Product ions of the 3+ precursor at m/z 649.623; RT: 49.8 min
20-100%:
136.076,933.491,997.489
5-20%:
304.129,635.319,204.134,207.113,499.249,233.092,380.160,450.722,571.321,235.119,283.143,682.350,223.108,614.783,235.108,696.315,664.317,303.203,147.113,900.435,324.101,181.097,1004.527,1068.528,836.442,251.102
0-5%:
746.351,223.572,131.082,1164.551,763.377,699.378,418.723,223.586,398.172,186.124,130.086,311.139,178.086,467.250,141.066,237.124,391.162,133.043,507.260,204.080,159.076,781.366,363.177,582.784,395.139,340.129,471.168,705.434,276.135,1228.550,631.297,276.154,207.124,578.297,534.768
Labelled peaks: 130.086 y1-17; 131.082 a2; 133.043 imm C(cam); 136.076 imm Y; 141.066 b2-18; 147.113 y1; 159.076 b2; 186.124 y2-18; 204.134 y2; 207.113 SF-28 internal; 207.124 PH-28 internal; 223.108 YS-28 internal; 233.092 YS-18 internal; 235.108 SF internal; 235.119 PH internal; 251.102 YS internal; 283.143 FY-28 internal; 303.203 y3; 304.129 b3-18; 311.139 FY internal; 324.101 YC(+57.02) internal; 363.177 PHQ internal; 380.160 YSF-18 internal; 391.162 b4-18; 395.139 YC(+57.02)A internal; 398.172 YSF internal; 418.723 y9-64^2; 450.722 y9^2; 467.250 y10-64^2; 471.168 FYC(+57.02) internal; 499.249 y10^2; 507.260 y5; 534.768 y11^2; 571.321 y7-64; 578.297 y6; 582.784 y12-64^2; 614.783 y12^2; 635.319 y7; 664.317 y13-64^2; 696.315 y13^2; 699.378 y8-64; 746.351 y8-17; 763.377 y8; 836.442 y9-64; 900.435 y9; 933.491 y10-64; 997.489 y10; 1004.527 y11-64; 1068.528 y11; 1164.551 y12-64; 1228.550 y12
Best hit: GTYSFYC(+57.02)APHQGAGM(+15.99)VGK
Chance of being right: 99%
Could also be: none found
Mods: carbamidomethylation on C7 and oxidation on M15
Formula: C85H123N23O26S2
Monoisotopic mass: 1945.8451 Da
Intensity explained: 90%
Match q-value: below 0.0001
Protein: Plastocyanin (KK1_019397, A0A151TCL1)
Residues the ladder does not order: G1-T2, Y3-F5, G14-M15

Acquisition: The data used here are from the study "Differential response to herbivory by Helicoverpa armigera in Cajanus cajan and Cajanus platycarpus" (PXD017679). The specimen is from Cajanus cajan. Sample details: material: leaf. Proteolytic enzyme: trypsin. Instrument | Q Exactive HF.